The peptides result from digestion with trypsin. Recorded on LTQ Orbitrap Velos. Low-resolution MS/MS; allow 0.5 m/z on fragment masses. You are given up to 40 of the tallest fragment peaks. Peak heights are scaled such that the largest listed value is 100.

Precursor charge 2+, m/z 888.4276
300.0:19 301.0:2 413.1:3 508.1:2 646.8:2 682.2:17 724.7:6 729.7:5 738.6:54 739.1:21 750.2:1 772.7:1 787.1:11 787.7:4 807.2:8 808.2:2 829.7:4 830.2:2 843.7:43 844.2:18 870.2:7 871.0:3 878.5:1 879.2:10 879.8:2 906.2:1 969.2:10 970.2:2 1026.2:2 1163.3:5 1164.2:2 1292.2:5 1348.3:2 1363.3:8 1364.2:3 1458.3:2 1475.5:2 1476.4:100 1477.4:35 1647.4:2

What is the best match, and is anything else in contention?
KGDTFSCMVGHEALPLA - near certain

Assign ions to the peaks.
b14	1476.4
y14(2+) or b14(2+)	738.6
b16(2+)	843.7
b14 iso1	1477.4
b7	739.1
y3	300.0
b13(2+)	682.2
b15(2+) or y15-H2O(2+)	787.1
precursor-H2O(2+)	879.2
b9	969.2
b13	1363.3
y8	807.2
b8	870.2
b11	1163.3
b12	1292.2
b13 iso1	1364.2
y4	413.1
b8 iso1	871.0
b9 iso1	970.2
y14	1475.5
b12(2+)	646.8
b10	1026.2
b11 iso1	1164.2
y8 iso1	808.2
y7	750.2

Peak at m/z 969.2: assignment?
Ion b9 is the peak at m/z 969.2: the first 9 residues (KGDTFSCMV), charge 1+.

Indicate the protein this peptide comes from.
Immunoglobulin heavy constant alpha 1 (IGHA1, P01876), residues 307 to 323.

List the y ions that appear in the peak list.
y3, y4, y7, y8 and y14.

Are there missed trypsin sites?
1 (after K1).